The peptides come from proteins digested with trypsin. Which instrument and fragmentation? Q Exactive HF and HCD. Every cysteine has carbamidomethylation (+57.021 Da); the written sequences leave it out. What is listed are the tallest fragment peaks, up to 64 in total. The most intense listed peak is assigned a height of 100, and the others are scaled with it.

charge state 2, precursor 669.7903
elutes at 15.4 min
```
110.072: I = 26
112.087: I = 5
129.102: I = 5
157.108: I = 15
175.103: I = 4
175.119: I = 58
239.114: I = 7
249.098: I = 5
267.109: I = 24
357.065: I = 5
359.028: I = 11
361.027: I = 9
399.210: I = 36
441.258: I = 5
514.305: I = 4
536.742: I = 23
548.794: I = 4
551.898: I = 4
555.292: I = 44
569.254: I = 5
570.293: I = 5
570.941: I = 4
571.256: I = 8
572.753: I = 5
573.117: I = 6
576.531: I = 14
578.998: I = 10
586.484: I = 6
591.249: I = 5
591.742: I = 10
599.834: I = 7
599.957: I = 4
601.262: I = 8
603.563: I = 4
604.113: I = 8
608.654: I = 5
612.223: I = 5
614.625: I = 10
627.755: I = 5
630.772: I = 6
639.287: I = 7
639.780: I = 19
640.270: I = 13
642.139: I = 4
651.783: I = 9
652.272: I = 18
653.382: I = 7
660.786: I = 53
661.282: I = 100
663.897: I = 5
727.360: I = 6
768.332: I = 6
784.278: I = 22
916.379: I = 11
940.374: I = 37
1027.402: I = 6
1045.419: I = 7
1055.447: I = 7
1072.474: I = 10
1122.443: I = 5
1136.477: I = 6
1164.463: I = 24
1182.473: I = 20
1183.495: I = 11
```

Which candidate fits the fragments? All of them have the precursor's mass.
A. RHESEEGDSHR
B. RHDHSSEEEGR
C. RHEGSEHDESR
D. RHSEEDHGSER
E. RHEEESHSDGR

A.

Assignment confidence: 98%
Fragment assignments:
661.282	prec-NH3++
175.119	y1
660.786	prec-H2O++
940.374	b8
399.210	y3
110.072	H immonium
1164.463	b10
267.109	HE internal
1182.473	y10
157.108	y1-H2O
916.379	y8
591.742	y10++
571.256	y5
239.114	HE-CO internal
1045.419	y9
639.287	b5
768.332	b6
1136.477	a10
1027.402	b9
112.087	R-NH3 immonium
249.098	HE-H2O internal